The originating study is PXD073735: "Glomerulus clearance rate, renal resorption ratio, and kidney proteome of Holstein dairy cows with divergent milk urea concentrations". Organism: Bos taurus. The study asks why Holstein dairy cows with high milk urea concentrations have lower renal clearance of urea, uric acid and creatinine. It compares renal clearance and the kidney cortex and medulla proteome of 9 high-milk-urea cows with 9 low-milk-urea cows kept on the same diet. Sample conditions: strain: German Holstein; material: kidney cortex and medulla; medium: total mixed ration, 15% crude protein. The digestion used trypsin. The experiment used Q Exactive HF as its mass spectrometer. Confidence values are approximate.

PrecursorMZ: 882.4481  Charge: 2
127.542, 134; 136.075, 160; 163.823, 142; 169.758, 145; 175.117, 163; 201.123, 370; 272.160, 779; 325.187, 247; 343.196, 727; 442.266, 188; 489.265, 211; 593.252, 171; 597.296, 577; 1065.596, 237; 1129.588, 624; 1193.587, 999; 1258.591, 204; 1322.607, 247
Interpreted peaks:
y4	489.265
y10	1193.587
y10(2+)	597.296
b2 +SL	201.123
b3 +A	272.160
b4 +A	343.196
b5 +V	442.266
y10-64	1129.588
b4-18	325.187
Possible identities:
1. SLAAVEPSM[+15.9949]M[+15.9949]LLENVK - 0.90
Molecular formula: C75H130N18O26S2; Mass error: -1.6 ppm; Backbone bonds with an ion: 6 of 15; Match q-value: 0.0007; Protein match: Family with sequence similarity 151 member B (FAM151B, A0A3Q1N8K4); Measured neutral mass: 1762.882 Da; Order not fixed by the main ion series: S1-L2, P7-L12, E13-K16